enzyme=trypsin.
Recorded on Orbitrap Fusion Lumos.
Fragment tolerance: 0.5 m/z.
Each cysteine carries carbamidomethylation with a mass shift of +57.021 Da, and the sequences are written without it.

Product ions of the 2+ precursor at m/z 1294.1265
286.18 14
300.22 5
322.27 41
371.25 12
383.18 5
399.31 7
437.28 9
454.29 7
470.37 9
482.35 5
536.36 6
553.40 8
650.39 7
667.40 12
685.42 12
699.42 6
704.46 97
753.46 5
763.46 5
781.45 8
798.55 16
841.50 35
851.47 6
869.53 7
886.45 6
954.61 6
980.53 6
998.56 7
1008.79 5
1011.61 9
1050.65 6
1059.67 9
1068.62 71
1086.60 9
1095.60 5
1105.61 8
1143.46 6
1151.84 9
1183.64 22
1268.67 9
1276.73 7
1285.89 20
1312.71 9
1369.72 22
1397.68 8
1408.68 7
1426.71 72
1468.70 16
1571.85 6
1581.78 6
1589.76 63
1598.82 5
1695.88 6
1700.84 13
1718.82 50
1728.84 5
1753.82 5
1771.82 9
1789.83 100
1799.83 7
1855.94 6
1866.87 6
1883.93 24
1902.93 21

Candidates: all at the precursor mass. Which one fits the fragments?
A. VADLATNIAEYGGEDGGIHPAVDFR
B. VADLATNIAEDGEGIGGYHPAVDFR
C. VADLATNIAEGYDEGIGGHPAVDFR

It is A, VADLATNIAEYGGEDGGIHPAVDFR. For the b and y ions, the match counts are 27 for A, 20 for B and 22 for C.

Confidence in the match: 99%
Peak identities: 322.27 -> y2, 437.28 -> y3, 536.36 -> y4, 704.46 -> y6, 841.50 -> y7, 954.61 -> y8, 1011.61 -> y9, 1068.62 -> y10, 1183.64 -> y11, 1312.71 -> y12, 1369.72 -> y13, 1426.71 -> y14, 1589.76 -> y15, 1718.82 -> y16, 1789.83 -> y17, 1902.93 -> y18, 1059.67 -> y20++, 1151.84 -> y22++, 286.18 -> b3, 399.31 -> b4, 470.37 -> b5, 685.42 -> b7, 798.55 -> b8, 869.53 -> b9, 998.56 -> b10, 1883.93 -> b19, 1050.65 -> y10-H2O, 1408.68 -> y14-H2O, 1571.85 -> y15-H2O, 1700.84 -> y16-H2O, 1771.82 -> y17-H2O, 886.45 -> y17-H2O++, 553.40 -> b6-H2O, 667.40 -> b7-H2O, 781.45 -> b8-NH3, 851.47 -> b9-H2O, 980.53 -> b10-H2O, 1728.84 -> b18-H2O, 1866.87 -> b19-NH3, 371.25 -> a4, 1855.94 -> a19